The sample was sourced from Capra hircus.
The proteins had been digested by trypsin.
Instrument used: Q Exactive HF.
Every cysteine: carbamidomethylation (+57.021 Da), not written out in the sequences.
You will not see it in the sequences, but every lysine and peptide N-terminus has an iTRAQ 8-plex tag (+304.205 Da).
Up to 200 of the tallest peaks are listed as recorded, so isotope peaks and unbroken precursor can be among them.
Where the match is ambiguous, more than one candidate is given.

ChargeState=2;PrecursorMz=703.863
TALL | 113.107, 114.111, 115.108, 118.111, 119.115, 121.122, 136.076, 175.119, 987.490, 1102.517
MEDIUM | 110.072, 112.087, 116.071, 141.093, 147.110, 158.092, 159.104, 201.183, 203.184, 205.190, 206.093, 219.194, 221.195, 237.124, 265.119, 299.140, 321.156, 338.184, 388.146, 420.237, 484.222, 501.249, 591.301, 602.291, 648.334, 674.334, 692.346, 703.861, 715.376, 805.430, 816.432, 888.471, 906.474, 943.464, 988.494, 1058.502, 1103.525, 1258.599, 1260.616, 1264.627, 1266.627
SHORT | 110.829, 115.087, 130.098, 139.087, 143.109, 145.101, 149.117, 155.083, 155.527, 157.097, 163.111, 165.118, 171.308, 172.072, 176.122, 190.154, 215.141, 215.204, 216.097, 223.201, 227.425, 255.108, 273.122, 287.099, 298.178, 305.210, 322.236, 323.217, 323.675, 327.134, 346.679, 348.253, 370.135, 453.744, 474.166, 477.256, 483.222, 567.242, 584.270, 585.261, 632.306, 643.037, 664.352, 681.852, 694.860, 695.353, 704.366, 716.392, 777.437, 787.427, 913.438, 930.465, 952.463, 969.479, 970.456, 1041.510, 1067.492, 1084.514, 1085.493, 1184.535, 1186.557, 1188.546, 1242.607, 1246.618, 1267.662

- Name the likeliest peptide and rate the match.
  DGNTLTYYR
Estimated confidence: 99%
Other contenders: none close

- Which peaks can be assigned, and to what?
  175.119 → y1+
338.184 → y2+
501.249 → y3+
602.291 → y4+
715.376 → y5+
816.432 → y6+
930.465 → y7+
987.490 → y8+
420.237 → b1+
477.256 → b2+
591.301 → b3+
692.346 → b4+
805.430 → b5+
906.474 → b6+
158.092 → y1-NH3+
321.156 → y2-NH3+
484.222 → y3-NH3+
584.270 → y4-H2O+
585.261 → y4-NH3+
913.438 → y7-NH3+
969.479 → y8-H2O+
970.456 → y8-NH3+
674.334 → b4-H2O+
787.427 → b5-H2O+
888.471 → b6-H2O+
664.352 → a4+
777.437 → a5+
694.860 → prec-H2O++
695.353 → prec-NH3++
703.861 → prec++
172.072 → int. GN
216.097 → int. NT
237.124 → int. TY-CO
265.119 → int. TY
299.140 → int. YY-CO
327.134 → int. YY
112.087 → imm. R-NH3
136.076 → imm. Y
305.210 → whole tag
113.107 → tag reporter
114.111 → tag reporter
115.108 → tag reporter
118.111 → tag reporter
119.115 → tag reporter
121.122 → tag reporter
176.122 → y1+ iso1
704.366 → prec++ iso1
988.494 → y8+ iso1

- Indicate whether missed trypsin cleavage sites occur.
  None.

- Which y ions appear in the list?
  y1, y2, y3, y4, y5, y6, y7 and y8.